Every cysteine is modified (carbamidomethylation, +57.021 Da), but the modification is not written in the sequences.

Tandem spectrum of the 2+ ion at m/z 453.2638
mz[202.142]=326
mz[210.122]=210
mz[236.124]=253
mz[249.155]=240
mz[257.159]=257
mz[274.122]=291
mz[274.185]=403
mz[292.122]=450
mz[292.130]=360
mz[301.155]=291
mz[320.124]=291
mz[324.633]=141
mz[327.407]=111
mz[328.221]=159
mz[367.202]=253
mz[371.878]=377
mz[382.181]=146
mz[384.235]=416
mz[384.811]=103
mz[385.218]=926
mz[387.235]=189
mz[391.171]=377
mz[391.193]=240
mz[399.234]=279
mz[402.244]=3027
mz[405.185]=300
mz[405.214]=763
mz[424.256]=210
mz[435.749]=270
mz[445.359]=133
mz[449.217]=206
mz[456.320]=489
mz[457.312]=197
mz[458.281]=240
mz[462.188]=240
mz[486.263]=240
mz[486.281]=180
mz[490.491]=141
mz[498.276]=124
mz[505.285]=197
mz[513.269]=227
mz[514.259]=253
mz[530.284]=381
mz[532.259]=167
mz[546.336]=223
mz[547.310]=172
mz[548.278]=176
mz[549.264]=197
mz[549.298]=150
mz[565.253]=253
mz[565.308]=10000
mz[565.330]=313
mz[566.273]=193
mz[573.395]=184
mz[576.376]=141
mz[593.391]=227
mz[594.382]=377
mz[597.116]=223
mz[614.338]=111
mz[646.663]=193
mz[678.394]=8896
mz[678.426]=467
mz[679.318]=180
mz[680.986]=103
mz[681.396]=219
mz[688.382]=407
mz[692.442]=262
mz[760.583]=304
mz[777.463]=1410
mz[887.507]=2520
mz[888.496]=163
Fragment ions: 274.185: y2 +VR | 402.244: y3 +Q | 565.308: y4 +Y | 678.394: y5 +I | 777.463: y6 +V | 257.159: y2-NH3 | 384.235: y3-H2O | 385.218: y3-NH3 | 548.278: y4-NH3 | 210.122: b2-H2O | 486.263: b4-H2O | 614.338: b5-H2O | 292.130: YQ internal | 405.214: IYQ internal
Best hit: QVIYQVR (prob. 99%)
Mods: none | Elemental formula: C41H68N12O11 | Error: -0.0 ppm | Source protein: O-antigen polymerase (CCNA_00164, A0A0H3C5B6) | Species: Caulobacter vibrioides | Residues whose order the peaks leave open: V6-R7

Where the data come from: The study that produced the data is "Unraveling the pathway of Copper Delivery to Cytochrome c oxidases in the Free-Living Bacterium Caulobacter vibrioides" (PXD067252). Sample origin: Caulobacter vibrioides NA1000. Sample details: strain: NA1000; material: whole cells. Digestion protease: trypsin. MS used: timsTOF Pro.